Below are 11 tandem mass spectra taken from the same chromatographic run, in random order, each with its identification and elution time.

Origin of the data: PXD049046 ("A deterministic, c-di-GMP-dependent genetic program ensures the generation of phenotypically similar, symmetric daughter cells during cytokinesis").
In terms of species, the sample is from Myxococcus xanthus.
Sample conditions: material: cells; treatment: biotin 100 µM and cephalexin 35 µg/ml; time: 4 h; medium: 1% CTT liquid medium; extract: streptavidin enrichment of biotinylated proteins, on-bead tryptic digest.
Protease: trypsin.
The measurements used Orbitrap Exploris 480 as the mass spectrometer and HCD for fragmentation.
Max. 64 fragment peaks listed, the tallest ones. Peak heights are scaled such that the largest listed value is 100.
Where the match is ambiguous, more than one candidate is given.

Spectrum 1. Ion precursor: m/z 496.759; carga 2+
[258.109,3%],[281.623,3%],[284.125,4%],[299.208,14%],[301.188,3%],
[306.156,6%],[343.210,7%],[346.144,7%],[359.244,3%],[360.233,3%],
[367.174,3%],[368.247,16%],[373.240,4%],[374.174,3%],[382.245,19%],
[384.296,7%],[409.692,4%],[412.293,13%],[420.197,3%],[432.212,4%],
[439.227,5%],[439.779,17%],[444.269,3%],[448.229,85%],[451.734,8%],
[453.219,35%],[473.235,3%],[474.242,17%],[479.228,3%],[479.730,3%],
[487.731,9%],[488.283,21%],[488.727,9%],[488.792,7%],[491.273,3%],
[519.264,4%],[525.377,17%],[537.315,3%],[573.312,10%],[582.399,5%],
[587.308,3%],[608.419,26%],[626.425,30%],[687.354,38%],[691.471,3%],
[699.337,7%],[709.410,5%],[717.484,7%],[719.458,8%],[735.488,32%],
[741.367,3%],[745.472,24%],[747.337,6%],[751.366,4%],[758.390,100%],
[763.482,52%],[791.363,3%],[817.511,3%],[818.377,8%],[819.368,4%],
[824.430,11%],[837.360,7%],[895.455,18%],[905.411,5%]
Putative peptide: PHANVGNQR
Probability: 90%
Not ruled out: none
Peak labels: 474.242 [y4], 573.312 [y5], 687.354 [y6], 758.390 [y7], 895.455 [y8], 448.229 [y8++], 306.156 [b3], 420.197 [b4], 519.264 [b5], 818.377 [b8], 409.692 [b8++], 741.367 [y7-NH3], 491.273 [a5]
Eluted at 9.7 min

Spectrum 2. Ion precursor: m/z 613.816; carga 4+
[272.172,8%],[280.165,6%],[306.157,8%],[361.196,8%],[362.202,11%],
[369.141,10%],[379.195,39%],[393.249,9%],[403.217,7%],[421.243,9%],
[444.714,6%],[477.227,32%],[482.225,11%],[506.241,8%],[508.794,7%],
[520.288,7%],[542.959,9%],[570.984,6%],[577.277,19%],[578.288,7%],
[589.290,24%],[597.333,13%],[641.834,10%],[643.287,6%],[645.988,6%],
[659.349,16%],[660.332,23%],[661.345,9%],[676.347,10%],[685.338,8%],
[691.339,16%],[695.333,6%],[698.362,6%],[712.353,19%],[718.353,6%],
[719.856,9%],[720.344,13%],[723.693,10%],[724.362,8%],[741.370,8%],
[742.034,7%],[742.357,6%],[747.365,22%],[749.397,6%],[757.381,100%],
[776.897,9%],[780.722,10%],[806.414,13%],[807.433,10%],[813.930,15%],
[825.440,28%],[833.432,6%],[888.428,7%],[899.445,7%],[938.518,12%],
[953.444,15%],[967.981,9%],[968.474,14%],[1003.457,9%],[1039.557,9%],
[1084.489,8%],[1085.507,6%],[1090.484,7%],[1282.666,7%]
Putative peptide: LVAPHHDDATLNETLLDHVWR
Probability: 99%
Not ruled out: none
Peak labels: 361.196 [y2], 597.333 [y4], 712.353 [y5], 825.440 [y6], 938.518 [y7], 1039.557 [y8], 520.288 [y8++], 1282.666 [y10], 641.834 [y10++], 698.362 [y11++], 899.445 [y15++], 967.981 [y16++], 691.339 [y17+++], 723.693 [y18+++], 747.365 [y19+++], 695.333 [y5-NH3], 807.433 [y6-H2O], 306.157 [internal APH]
Eluted at 30.3 min

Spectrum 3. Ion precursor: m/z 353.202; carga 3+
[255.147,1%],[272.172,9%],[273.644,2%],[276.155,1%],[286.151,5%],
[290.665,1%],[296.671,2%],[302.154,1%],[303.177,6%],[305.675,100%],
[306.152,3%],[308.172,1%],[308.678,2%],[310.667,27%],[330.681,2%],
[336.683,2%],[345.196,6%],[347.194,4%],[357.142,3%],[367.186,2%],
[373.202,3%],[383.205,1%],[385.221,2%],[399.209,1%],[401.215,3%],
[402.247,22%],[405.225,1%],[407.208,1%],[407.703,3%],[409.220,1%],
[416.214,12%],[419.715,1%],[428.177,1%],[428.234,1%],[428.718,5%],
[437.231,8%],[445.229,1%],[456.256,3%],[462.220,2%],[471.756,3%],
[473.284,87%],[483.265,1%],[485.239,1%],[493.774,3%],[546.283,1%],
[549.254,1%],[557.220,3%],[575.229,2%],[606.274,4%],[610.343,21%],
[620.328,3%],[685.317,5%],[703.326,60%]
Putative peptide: IIKPGSDAEK
Probability: 99%
Not ruled out: none
Peak labels: 276.155 [y2], 347.194 [y3], 462.220 [y4], 549.254 [y5], 606.274 [y6], 703.326 [y7], 416.214 [y8++], 685.317 [y7-H2O], 407.208 [y8-H2O++], 407.703 [y8-NH3++], 357.142 [internal PGSD], 428.177 [internal PGSDA], 557.220 [internal PGSDAE]
Eluted at 8.3 min

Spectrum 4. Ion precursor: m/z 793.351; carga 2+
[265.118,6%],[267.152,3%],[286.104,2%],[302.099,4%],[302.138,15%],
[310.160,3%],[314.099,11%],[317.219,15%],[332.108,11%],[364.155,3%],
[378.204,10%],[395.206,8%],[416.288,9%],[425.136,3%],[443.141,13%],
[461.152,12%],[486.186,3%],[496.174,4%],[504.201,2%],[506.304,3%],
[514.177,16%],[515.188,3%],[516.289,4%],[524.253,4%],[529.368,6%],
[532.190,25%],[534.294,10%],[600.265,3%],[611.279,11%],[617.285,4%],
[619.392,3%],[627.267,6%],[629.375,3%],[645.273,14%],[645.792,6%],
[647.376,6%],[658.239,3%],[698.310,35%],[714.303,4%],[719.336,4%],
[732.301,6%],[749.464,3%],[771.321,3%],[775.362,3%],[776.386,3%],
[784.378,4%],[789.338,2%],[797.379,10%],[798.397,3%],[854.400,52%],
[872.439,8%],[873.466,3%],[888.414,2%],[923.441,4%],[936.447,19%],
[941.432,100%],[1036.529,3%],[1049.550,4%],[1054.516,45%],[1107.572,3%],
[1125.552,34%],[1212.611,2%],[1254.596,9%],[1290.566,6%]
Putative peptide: N[+0.9840]DTEALSGVSSEYGR
Probability: 99%
Not ruled out: none
Peak labels: 395.206 [y3], 611.279 [y5], 698.310 [y6], 797.379 [y7], 854.400 [y8], 941.432 [y9], 1054.516 [y10], 1125.552 [y11], 1254.596 [y12], 332.108 [b3], 461.152 [b4], 532.190 [b5], 645.273 [b6], 732.301 [b7], 314.099 [b3-H2O], 443.141 [b4-H2O], 514.177 [b5-H2O], 627.267 [b6-H2O], 771.321 [b8-H2O]
Eluted at 18.5 min

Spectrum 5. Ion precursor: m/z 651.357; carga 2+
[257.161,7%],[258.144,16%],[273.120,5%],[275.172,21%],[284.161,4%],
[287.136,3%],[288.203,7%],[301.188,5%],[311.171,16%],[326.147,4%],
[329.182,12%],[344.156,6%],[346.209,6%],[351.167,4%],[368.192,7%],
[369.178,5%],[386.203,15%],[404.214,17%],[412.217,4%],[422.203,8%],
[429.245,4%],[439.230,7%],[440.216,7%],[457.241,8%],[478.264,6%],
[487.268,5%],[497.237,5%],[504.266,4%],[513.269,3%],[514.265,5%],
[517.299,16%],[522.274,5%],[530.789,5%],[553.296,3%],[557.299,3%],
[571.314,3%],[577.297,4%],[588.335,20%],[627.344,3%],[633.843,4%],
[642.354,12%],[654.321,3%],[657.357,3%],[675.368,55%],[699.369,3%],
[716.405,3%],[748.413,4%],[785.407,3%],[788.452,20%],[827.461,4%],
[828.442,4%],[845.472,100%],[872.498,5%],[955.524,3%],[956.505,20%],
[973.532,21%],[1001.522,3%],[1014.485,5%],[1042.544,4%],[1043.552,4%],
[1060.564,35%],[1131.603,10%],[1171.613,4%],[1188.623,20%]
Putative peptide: LGASQGLSALEQK
Probability: 99%
Not ruled out: none
Peak labels: 275.172 [y2], 404.214 [y3], 517.299 [y4], 588.335 [y5], 675.368 [y6], 788.452 [y7], 845.472 [y8], 973.532 [y9], 487.268 [y9++], 1060.564 [y10], 530.789 [y10++], 1131.603 [y11], 1188.623 [y12], 329.182 [b4], 457.241 [b5], 514.265 [b6], 627.344 [b7], 257.161 [y2-H2O], 258.144 [y2-NH3], 386.203 [y3-H2O], 571.314 [y5-NH3], 657.357 [y6-H2O], 827.461 [y8-H2O], 828.442 [y8-NH3], 955.524 [y9-H2O], 956.505 [y9-NH3], 478.264 [y9-H2O++], 1042.544 [y10-H2O], 522.274 [y10-NH3++], 557.299 [y11-H2O++], 311.171 [b4-H2O], 439.230 [b5-H2O], 440.216 [b5-NH3], 497.237 [b6-NH3], 301.188 [a4], 429.245 [a5], 642.354 [precursor-H2O++], 273.120 [internal SQG], 287.136 [internal ASQ], 344.156 [internal GASQ], 1043.552 [y10-H2O M+1]
Eluted at 19.3 min

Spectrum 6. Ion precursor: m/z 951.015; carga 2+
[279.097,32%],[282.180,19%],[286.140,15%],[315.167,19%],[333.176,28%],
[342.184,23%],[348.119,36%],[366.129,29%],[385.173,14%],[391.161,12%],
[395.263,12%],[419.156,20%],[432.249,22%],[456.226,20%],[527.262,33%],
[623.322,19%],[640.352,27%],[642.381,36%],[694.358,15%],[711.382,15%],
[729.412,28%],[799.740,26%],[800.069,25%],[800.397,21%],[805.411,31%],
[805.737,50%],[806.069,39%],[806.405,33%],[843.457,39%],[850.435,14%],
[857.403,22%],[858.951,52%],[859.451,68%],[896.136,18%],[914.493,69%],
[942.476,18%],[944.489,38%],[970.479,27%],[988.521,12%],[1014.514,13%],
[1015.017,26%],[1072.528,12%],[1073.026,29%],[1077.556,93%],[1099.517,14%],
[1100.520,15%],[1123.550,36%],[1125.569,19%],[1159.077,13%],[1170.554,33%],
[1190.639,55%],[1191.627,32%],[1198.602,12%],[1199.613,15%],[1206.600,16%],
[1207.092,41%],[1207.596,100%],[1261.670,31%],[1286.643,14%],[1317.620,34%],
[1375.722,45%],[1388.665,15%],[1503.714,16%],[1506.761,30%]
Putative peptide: LAPLMNALYANSPIVEGK
Probability: 99%
Not ruled out: none
Peak labels: 333.176 [y3], 432.249 [y4], 642.381 [y6], 729.412 [y7], 843.457 [y8], 914.493 [y9], 1077.556 [y10], 1190.639 [y11], 1261.670 [y12], 1375.722 [y13], 1506.761 [y14], 858.951 [y16++], 282.180 [b3], 395.263 [b4], 640.352 [b6], 711.382 [b7], 315.167 [y3-H2O], 850.435 [y16-NH3++], 623.322 [b6-NH3], 694.358 [b7-NH3], 286.140 [internal VEG], 342.184 [internal PLM], 456.226 [internal PLMN], 527.262 [internal PLMNA], 859.451 [y16++ M+1]
Eluted at 33.3 min

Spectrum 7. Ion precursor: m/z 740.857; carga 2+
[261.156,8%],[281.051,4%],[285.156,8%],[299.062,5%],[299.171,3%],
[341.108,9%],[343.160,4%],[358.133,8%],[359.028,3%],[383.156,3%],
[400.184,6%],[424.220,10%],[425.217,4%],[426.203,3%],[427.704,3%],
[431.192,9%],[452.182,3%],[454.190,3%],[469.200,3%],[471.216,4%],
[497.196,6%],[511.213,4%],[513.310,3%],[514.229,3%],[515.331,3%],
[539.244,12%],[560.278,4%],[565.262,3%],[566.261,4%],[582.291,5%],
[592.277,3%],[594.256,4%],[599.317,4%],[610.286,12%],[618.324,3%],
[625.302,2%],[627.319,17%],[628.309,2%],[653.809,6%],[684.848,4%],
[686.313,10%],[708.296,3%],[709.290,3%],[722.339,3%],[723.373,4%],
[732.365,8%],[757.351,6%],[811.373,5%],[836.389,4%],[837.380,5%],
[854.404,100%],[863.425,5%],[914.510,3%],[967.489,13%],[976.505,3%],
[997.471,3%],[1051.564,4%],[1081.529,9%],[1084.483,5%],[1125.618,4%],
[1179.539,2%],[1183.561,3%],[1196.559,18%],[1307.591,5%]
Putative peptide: GVQDNLPAFDYNK
Probability: 99%
Not ruled out: none
Peak labels: 261.156 [y2], 424.220 [y3], 539.244 [y4], 686.313 [y5], 757.351 [y6], 854.404 [y7], 427.704 [y7++], 967.489 [y8], 1081.529 [y9], 1196.559 [y10], 285.156 [b3], 400.184 [b4], 514.229 [b5], 836.389 [y7-H2O], 837.380 [y7-NH3], 1179.539 [y10-NH3], 1307.591 [y11-NH3], 653.809 [y11-H2O++], 383.156 [b4-NH3], 497.196 [b5-NH3], 610.286 [b6-NH3], 343.160 [internal VQD], 358.133 [internal QDN], 431.192 [internal PAFD], 594.256 [internal PAFDY], 708.296 [internal PAFDYN]
Eluted at 21.9 min

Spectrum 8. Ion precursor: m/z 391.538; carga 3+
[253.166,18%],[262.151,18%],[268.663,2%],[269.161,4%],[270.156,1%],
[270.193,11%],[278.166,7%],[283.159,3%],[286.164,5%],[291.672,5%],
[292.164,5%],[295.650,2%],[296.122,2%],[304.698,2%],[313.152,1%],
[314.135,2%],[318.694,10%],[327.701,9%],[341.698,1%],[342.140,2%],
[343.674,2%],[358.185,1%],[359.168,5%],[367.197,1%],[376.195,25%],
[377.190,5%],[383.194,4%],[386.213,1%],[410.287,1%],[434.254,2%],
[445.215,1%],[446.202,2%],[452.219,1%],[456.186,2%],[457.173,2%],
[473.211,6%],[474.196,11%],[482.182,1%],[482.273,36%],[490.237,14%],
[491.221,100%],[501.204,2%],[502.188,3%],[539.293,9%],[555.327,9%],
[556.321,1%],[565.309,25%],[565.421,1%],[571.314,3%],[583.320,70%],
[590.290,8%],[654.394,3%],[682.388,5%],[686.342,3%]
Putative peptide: LRPDTVN[+0.9840]NSR
Probability: 99%
Not ruled out: none
Peak labels: 262.151 [y2], 376.195 [y3], 491.221 [y4], 590.290 [y5], 295.650 [y5++], 270.193 [b2], 482.273 [b4], 583.320 [b5], 292.164 [b5++], 682.388 [b6], 341.698 [b6++], 358.185 [y3-H2O], 359.168 [y3-NH3], 473.211 [y4-H2O], 474.196 [y4-NH3], 253.166 [b2-NH3], 565.309 [b5-H2O], 283.159 [b5-H2O++], 555.327 [a5], 654.394 [a6], 296.122 [internal PDT-H2O], 314.135 [internal PDT]
Eluted at 8.3 min

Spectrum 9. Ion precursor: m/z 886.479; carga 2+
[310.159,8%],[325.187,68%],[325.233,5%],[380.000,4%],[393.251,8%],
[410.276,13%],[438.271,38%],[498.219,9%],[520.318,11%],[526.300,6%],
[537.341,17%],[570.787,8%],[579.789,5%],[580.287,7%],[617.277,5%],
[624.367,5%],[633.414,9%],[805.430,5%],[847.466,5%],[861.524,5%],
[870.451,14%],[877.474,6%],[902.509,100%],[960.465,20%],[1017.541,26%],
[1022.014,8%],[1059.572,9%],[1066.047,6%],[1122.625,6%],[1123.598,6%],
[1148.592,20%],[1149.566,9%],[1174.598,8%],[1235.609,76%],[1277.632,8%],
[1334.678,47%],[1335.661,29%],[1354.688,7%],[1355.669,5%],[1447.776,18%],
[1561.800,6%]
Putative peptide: PNLLVSMDPGDLFVVR
Probability: 90%
Not ruled out: none
Peak labels: 520.318 [y4], 633.414 [y5], 902.509 [y8], 1017.541 [y9], 1148.592 [y10], 1235.609 [y11], 1334.678 [y12], 1447.776 [y13], 325.187 [b3], 438.271 [b4], 537.341 [b5], 624.367 [b6], 870.451 [b8], 410.276 [a4], 877.474 [precursor-H2O++]
Eluted at 41.3 min

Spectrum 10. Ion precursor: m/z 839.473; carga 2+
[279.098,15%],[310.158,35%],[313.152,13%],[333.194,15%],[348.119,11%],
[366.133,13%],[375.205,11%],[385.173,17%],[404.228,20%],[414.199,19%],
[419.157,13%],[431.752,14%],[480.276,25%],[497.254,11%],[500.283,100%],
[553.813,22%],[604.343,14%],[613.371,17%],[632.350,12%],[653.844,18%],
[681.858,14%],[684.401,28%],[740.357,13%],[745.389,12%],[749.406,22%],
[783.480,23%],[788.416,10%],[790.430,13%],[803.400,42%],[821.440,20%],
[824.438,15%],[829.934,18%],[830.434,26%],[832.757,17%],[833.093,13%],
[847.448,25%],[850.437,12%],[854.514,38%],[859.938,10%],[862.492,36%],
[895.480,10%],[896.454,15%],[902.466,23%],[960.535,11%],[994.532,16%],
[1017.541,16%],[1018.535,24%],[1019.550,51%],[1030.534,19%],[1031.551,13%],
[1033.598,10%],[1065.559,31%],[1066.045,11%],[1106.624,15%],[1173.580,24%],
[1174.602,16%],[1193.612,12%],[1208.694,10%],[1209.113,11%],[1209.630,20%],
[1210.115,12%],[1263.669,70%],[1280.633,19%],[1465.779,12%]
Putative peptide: VIDAAK[+226.0776]AVAIPLDR
Probability: 90%
Not ruled out: none
Peak labels: 500.283 [y4], 613.371 [y5], 684.401 [y6], 783.480 [y7], 854.514 [y8], 1208.694 [y9], 1465.779 [y12], 824.438 [b6], 895.480 [b7], 994.532 [b8], 1065.559 [b9], 497.254 [internal AAK[+226.0776]]
Eluted at 29.7 min

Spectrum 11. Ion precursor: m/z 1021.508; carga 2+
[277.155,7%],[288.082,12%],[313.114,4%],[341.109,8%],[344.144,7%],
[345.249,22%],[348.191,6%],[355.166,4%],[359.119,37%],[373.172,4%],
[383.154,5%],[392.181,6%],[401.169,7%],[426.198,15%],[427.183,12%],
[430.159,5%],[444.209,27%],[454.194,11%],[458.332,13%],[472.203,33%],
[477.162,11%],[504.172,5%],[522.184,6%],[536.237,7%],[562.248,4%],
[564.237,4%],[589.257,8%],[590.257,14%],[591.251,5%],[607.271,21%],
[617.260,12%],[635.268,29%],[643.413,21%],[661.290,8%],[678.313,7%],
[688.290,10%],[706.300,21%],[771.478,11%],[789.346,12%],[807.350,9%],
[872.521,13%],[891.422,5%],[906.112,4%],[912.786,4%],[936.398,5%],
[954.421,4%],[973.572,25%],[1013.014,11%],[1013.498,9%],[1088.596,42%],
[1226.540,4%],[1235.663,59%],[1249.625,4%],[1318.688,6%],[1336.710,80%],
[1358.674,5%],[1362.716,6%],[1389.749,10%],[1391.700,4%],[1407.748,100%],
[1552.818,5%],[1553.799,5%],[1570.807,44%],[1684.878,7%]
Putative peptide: AGN[+0.9840]DLYATFDTTQGQIVVK
Probability: 95%
Not ruled out: none
Peak labels: 345.249 [y3], 458.332 [y4], 643.413 [y6], 771.478 [y7], 872.521 [y8], 973.572 [y9], 1088.596 [y10], 1235.663 [y11], 1336.710 [y12], 1407.748 [y13], 1570.807 [y14], 359.119 [b4], 472.203 [b5], 635.268 [b6], 706.300 [b7], 807.350 [b8], 954.421 [b9], 1318.688 [y12-H2O], 1389.749 [y13-H2O], 1553.799 [y14-NH3], 341.109 [b4-H2O], 454.194 [b5-H2O], 617.260 [b6-H2O], 688.290 [b7-H2O], 789.346 [b8-H2O], 444.209 [a5], 607.271 [a6], 678.313 [a7], 277.155 [internal LY], 288.082 [internal GN[+0.9840]D], 344.144 [internal N[+0.9840]DL], 348.191 [internal LYA], 392.181 [internal DLY], 401.169 [internal GN[+0.9840]DL]
Eluted at 26.7 min